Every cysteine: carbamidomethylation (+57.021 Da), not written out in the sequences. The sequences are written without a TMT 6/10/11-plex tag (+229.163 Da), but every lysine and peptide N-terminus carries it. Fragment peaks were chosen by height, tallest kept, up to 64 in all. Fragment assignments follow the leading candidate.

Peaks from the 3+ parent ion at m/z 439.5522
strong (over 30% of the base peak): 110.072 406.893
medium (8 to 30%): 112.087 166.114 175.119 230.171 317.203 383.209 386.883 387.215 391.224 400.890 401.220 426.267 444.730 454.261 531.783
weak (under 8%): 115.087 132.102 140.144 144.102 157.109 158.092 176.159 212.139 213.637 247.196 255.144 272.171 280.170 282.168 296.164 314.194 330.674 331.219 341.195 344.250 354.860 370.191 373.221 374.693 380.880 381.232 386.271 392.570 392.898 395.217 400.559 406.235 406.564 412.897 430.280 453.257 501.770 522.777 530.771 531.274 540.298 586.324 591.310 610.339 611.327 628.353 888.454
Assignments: 175.119 y1; 331.219 y2; 166.114 y2++; 280.170 y4++; 317.203 b1; 454.261 b2; 296.164 b3++; 157.109 y1-H2O; 158.092 y1-NH3; 314.194 y2-NH3; 628.353 y5-H3PO4; 383.209 y6-H3PO4++; 330.674 b4-H3PO4++; 387.215 b5-H3PO4++; 888.454 b6-H3PO4; 444.730 b6-H3PO4++; 522.777 b7-H3PO4++; 426.267 a2; 406.893 parent-H3PO4+++; 110.072 imm(H); 112.087 imm(R-NH3); 230.171 tag ion
Putative IDs:
* SHHS[+79.9663]LDRR (confidence 0.99)
PTMs: phosphorylation on S4; Elemental formula: C48[13C]4H87N19[15N]O18P; Calculated monoisotopic mass: 1315.6349 Da; Error: -0.1 ppm; Bonds covered: 6 of 7; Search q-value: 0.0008; Organism: Mus musculus; Precursor neutral mass: 1315.635 Da; Order not shown by the fragments: L5-D6

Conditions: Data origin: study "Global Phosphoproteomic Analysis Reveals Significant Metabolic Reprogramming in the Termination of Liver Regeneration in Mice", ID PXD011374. The sample was sourced from Mus musculus. Experimental condition: material: liver; extract: phosphopeptides (IMAC enrichment). The peptides result from digestion with trypsin. The spectra come from Q Exactive Plus, and fragmentation was by HCD.